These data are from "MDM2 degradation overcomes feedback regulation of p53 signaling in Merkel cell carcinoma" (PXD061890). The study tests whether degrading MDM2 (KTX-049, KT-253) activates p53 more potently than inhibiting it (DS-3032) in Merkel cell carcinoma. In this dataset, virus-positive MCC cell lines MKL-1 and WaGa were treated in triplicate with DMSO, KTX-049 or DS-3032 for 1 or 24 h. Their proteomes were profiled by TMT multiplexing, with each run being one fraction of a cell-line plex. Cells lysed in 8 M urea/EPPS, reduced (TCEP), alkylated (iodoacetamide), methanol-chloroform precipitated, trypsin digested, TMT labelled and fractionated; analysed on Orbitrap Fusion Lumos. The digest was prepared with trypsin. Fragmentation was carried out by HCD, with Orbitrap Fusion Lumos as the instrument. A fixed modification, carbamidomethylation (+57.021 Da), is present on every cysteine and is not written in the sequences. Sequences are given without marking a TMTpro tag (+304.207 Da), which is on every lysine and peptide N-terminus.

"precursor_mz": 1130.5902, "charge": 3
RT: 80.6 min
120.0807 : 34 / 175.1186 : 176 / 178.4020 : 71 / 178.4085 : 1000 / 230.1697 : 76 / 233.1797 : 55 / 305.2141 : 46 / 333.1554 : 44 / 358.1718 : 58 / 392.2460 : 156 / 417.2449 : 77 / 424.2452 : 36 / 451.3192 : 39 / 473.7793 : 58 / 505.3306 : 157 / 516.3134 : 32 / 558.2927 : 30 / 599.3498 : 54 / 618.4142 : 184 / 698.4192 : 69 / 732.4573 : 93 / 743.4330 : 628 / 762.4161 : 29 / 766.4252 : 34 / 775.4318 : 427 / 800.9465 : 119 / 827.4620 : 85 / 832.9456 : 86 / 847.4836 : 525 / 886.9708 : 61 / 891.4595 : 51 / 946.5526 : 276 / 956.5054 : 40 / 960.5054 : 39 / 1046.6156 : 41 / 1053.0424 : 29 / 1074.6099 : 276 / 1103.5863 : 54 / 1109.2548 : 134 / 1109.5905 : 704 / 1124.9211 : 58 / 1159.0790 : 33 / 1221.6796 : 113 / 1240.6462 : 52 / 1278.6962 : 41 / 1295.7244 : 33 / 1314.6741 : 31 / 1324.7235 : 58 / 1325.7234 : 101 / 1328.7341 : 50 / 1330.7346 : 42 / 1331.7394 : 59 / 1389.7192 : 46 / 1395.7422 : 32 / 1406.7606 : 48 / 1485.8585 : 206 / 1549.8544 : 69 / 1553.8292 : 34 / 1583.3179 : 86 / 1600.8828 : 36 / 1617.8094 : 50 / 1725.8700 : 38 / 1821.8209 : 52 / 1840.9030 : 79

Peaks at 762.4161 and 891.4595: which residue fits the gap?
The residue mass of glutamate (E) is 129.0426, which matches the gap of 129.0434.

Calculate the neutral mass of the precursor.
3388.749 Da, from (m/z − 1.00728) × 3.

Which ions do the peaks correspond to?
- 120.0807: imm F
- 175.1186: y1
- 305.2141: whole tag
- 333.1554: internal QFG
- 392.2460: b1
- 417.2449: y3
- 505.3306: b2
- 516.3134: y4
- 599.3498: y5-CH4SO
- 618.4142: b3
- 698.4192: y6-CH4SO
- 732.4573: b4
- 743.4330: y10-CH4SO 2+
- 762.4161: y6
- 766.4252: y10-H2O 2+
- 775.4318: y10 2+
- 800.9465: y11-CH4SO 2+
- 827.4620: y7-CH4SO
- 832.9456: y11 2+
- 847.4836: b5
- 891.4595: y7
- 946.5526: b6
- 956.5054: y8-CH4SO
- 1046.6156: a7
- 1074.6099: b7
- 1109.2548: precursor-CH4SO 3+
- 1124.9211: precursor-NH3 3+
- 1221.6796: b8
- 1278.6962: b9
- 1314.6741: b18 2+
- 1406.7606: b10
- 1485.8585: y10-CH4SO
- 1549.8544: y10
- 1553.8292: b11
- 1600.8828: y11-CH4SO
- 1725.8700: b13
- 1840.9030: b14

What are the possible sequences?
{"SLLNDVQFGQFGDDPKEEVM(ox)VLER": 0.99}

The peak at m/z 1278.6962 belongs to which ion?
m/z 1278.6962 is labelled b9, which refers to the first 9 residues (SLLNDVQFG), charge 1+.

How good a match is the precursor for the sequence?
Computed m/z 1130.5896, giving +0.5 ppm error.